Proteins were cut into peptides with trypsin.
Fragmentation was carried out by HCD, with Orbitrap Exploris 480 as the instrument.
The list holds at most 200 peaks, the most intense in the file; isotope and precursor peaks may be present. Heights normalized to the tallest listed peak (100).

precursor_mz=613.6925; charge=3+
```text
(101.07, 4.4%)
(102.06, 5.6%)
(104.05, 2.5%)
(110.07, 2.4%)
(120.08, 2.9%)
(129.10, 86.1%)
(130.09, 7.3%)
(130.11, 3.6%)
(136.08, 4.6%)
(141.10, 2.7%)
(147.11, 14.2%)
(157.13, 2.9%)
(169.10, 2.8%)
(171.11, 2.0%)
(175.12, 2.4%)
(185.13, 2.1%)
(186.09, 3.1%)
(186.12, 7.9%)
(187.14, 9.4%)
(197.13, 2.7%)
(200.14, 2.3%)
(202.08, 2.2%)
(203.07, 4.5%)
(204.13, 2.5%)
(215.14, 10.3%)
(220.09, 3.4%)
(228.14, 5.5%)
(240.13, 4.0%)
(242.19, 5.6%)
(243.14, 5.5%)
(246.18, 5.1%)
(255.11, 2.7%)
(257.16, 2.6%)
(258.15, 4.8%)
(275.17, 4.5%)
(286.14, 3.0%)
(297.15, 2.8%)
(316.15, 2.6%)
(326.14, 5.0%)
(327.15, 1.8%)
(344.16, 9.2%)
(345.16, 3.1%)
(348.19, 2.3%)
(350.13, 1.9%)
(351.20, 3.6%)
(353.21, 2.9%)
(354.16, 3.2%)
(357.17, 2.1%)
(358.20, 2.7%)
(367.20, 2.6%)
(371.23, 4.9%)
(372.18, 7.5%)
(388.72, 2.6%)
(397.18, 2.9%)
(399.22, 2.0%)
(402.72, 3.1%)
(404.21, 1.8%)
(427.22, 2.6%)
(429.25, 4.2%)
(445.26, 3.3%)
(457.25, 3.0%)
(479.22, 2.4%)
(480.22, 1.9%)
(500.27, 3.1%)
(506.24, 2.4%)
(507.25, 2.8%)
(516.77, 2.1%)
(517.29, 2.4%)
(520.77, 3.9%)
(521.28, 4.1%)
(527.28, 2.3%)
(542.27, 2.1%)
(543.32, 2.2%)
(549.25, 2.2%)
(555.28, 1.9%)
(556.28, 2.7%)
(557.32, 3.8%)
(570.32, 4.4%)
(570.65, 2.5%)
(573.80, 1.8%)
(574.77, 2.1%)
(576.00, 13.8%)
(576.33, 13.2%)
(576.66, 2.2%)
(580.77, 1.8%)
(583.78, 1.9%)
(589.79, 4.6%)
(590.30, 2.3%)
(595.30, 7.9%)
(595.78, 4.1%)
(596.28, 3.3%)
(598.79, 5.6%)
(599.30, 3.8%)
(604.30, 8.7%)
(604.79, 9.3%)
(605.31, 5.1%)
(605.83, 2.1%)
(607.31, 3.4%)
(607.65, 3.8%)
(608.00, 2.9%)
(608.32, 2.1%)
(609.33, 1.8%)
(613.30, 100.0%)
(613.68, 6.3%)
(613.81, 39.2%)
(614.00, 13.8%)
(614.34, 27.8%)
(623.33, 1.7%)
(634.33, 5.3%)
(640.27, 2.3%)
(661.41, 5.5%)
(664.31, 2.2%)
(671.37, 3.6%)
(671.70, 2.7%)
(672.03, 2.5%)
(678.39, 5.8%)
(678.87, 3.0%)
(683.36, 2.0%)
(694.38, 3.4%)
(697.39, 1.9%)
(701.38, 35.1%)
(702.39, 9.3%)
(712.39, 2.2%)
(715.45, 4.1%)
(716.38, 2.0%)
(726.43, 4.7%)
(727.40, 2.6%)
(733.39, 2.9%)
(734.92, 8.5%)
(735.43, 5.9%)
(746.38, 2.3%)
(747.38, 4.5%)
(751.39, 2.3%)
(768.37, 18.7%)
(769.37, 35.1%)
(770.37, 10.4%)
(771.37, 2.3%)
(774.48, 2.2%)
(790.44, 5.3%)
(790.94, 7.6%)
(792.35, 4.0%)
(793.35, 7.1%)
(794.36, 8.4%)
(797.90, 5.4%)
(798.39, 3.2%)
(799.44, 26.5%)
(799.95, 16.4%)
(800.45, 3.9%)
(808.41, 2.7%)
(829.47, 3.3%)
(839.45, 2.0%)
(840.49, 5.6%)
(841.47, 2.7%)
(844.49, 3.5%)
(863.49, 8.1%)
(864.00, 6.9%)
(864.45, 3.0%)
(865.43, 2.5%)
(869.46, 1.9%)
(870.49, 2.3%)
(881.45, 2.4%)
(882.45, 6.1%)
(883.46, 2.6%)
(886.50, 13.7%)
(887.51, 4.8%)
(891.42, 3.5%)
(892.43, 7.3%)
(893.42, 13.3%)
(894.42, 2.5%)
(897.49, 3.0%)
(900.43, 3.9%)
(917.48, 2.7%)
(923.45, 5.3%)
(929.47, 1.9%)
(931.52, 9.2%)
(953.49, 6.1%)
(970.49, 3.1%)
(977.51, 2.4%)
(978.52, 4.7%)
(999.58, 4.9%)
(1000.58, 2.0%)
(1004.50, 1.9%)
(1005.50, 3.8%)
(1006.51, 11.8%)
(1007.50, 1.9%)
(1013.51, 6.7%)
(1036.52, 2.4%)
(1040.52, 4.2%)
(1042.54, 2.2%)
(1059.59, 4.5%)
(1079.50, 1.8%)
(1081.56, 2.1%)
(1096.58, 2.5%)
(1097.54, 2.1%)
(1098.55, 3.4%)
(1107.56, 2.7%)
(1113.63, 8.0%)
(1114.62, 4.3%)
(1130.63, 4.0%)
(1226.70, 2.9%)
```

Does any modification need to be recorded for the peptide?
Nope.

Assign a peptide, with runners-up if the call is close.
{"IKELEINLGKPSLEQK": "99%"}

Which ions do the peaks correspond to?
101.07 is Q immonium, 102.06 is E immonium, 129.10 is y1-18, 130.09 is y1-17, 130.11 is y1-18 M+1, 147.11 is y1, 242.19 is b2, 257.16 is y2-18, 258.15 is y2-17, 275.17 is y2, 351.20 is y6(2+), 354.16 is internal ELE-18, 371.23 is b3, 372.18 is internal ELE, 404.21 is y3, 427.22 is internal PSLE, 500.27 is y4-17, 517.29 is y4, 557.32 is y10(2+), 576.00 is y15(3+), 576.33 is y15(3+) M+1, 678.39 is y12(2+), 683.36 is y6-18, 701.38 is y6, 702.39 is y6 M+1, 726.43 is b6, 734.92 is y13(2+), 735.43 is y13(2+) M+1, 790.44 is y14-18(2+), 790.94 is y14-17(2+), 799.44 is y14(2+), 799.95 is y14(2+) M+1, 800.45 is y14(2+) M+2, 829.47 is y7, 840.49 is b7, 863.49 is y15(2+), 864.00 is y15(2+) M+1, 869.46 is y8-17, 886.50 is y8, 887.51 is y8 M+1, 999.58 is y9, 1000.58 is y9 M+1, 1096.58 is y10-17, 1113.63 is y10, 1226.70 is y11
Likely interfering peptide: RYGEKVALDNVSFDVK [z=3] - 246.18 is y2, 506.24 is b4, 634.33 is b5, 694.38 is y6, 923.45 is y8